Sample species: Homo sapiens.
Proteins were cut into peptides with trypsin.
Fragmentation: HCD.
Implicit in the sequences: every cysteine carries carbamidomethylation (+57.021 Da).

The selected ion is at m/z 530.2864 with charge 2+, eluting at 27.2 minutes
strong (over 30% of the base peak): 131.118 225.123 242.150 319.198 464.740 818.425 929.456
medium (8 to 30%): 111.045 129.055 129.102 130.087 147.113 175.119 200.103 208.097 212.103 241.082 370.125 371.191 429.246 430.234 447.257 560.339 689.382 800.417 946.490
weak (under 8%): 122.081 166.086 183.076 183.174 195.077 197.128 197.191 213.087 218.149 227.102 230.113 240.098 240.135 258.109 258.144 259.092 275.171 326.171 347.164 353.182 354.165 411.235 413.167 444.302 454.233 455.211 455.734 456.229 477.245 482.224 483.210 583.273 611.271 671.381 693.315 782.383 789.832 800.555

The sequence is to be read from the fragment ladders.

The neutral mass of the precursor (m/z 530.2864, 2+) is 1058.558 Da.

Stepping through the y ions from the C-terminus, beginning from water plus a proton (19.018):
y1 147.113: +128.095 = K
y2 218.149: +71.036 = A
y3 319.198: +101.049 = T
y4 447.257: +128.059 = Q
y5 560.339: +113.082 = L/I
y6 689.382: +129.043 = E
y7 818.425: +129.043 = tentatively E
y8 946.490: +128.065 = Q
Spacing between the final y ion and MH+: 113.08 = L/I

Stepping through the b ions from the N-terminus, beginning from a proton (1.007):
b2 242.150: +241.143 = a gap that fits L/I + Q (order open)
b3 371.191: +129.041 = tentatively E

Result: LQ[129.041 Da]ELQTAK, incomplete where a mass is shown. I and L are not distinguished.

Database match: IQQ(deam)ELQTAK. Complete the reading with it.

129.041 Da is Q(deam), whose residues add up to 129.043.
The peptide's calculated mass is 1058.561 Da.

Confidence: almost certain, 99%
Assignments: 147.113 = y1+, 218.149 = y2+, 319.198 = y3+, 447.257 = y4+, 560.339 = y5+, 689.382 = y6+, 818.425 = y7+, 946.490 = y8+, 242.150 = b2+, 371.191 = b3+, 129.102 = y1-H2O+, 130.087 = y1-NH3+, 429.246 = y4-H2O+, 430.234 = y4-NH3+, 800.417 = y7-H2O+, 929.456 = y8-NH3+, 464.740 = y8-H2O++, 225.123 = b2-NH3+, 353.182 = b3-H2O+, 354.165 = b3-NH3+, 482.224 = b4-H2O+, 483.210 = b4-NH3+, 212.103 = int QT-H2O, 230.113 = int QT, 241.082 = int Q(deam)E-H2O, 258.109 = int QQ(deam), 259.092 = int Q(deam)E